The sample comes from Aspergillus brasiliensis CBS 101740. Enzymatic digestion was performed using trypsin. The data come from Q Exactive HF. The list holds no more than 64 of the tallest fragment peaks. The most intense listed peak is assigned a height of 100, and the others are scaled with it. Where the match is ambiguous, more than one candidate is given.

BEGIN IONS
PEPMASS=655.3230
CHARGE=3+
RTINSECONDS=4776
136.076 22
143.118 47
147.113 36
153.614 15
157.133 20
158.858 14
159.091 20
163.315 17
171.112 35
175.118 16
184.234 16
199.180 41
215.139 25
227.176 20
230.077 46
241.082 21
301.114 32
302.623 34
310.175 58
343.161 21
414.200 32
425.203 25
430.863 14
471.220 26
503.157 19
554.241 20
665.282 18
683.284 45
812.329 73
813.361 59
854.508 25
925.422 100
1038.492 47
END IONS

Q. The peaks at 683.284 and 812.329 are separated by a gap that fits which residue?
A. Here the gap is 129.045, a match for glutamate (E) with its residue mass of 129.043.

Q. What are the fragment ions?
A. {"136.076": "imm Y", "143.118": "a2", "147.113": "y1", "171.112": "b2", "199.180": "int LL-CO", "227.176": "int LL", "230.077": "int ND", "301.114": "int NDA", "310.175": "y2", "343.161": "int IND", "414.200": "int NDAI", "425.203": "y3", "471.220": "b5", "554.241": "y4", "665.282": "y5-H2O", "683.284": "y5", "812.329": "y6", "813.361": "b8", "925.422": "y7", "1038.492": "y8"}

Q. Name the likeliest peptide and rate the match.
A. AVNDAINDLLIEEEDYK
Match probability: 99%
Alternatives: none

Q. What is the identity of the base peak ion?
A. m/z 925.422 is assigned as y7, that is, the last 7 residues (IEEEDYK), charge 1+.